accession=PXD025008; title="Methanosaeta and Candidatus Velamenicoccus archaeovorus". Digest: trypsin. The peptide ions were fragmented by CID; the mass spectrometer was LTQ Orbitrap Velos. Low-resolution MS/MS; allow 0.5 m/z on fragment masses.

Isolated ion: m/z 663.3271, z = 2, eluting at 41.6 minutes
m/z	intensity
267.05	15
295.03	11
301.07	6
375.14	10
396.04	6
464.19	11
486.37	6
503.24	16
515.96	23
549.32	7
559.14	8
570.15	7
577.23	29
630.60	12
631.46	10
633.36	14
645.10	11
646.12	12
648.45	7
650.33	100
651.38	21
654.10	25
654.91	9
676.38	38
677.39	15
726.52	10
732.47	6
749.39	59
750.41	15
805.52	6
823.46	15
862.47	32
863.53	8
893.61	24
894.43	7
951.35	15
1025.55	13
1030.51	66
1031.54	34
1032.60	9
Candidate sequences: {"AGGDYLVFQNNK": "secure"}
Modified residues: none
Mass error: -1.1 ppm
Measured neutral mass: 1324.640 Da
Peak annotations: 375.14: y3+, 503.24: y4+, 650.33: y5+, 749.39: y6+, 862.47: y7+, 1025.55: y8+, 301.07: b4+, 464.19: b5+, 577.23: b6+, 676.38: b7+, 823.46: b8+, 951.35: b9+, 486.37: y4-NH3+, 633.36: y5-NH3+, 732.47: y6-NH3+, 559.14: b6-H2O+, 805.52: b8-H2O+, 549.32: a6+, 648.45: a7+, 651.38: y5+ isotope, 677.39: b7+ isotope, 750.41: y6+ isotope, 863.53: y7+ isotope